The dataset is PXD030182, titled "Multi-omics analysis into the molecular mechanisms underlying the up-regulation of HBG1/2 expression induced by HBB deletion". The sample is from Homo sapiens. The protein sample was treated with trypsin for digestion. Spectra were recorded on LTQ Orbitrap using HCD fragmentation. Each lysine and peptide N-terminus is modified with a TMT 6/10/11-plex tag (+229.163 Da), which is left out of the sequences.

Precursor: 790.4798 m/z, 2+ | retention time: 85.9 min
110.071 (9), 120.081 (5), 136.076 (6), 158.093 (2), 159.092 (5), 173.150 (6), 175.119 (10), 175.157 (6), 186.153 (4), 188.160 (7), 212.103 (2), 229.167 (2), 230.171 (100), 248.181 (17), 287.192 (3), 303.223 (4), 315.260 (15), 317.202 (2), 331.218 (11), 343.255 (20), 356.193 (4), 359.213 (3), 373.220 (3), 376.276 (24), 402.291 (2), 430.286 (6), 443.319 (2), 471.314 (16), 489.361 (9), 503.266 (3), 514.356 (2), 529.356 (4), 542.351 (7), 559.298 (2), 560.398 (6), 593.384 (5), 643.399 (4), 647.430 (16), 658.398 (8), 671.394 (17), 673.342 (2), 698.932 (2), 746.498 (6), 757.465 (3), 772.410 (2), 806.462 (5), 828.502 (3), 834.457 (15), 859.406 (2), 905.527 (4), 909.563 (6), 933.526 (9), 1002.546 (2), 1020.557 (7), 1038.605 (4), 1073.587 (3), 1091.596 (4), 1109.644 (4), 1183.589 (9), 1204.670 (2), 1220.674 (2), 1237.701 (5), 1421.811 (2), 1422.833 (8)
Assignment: IQAEYVSALK (confidence 0.99)
Modified residues: only the fixed ones
Molecular formula: C67[13C]8H124N14[15N]2O20
Theoretical neutral mass: 1578.9387 Da
Precursor error: +4.0 ppm
Intensity explained: 66%
Bond coverage: 9 of 9
Measured neutral mass: 1578.945 Da
Order not shown by the fragments: none
Fragment assignments: 136.076 = immonium Y, 230.171 = cleaved tag, 315.260 = a1, 343.255 = b1, 376.276 = y1, 443.319 = a2, 471.314 = b2, 489.361 = y2, 514.356 = a3, 542.351 = b3, 560.398 = y3, 643.399 = a4, 647.430 = y4, 671.394 = b4, 746.498 = y5, 806.462 = a5, 834.457 = b5, 905.527 = a6, 909.563 = y6, 933.526 = b6, 1002.546 = b7-18, 1020.557 = b7, 1038.605 = y7, 1073.587 = b8-18, 1091.596 = b8, 1109.644 = y8, 1204.670 = b9, 1220.674 = y9-17, 1237.701 = y9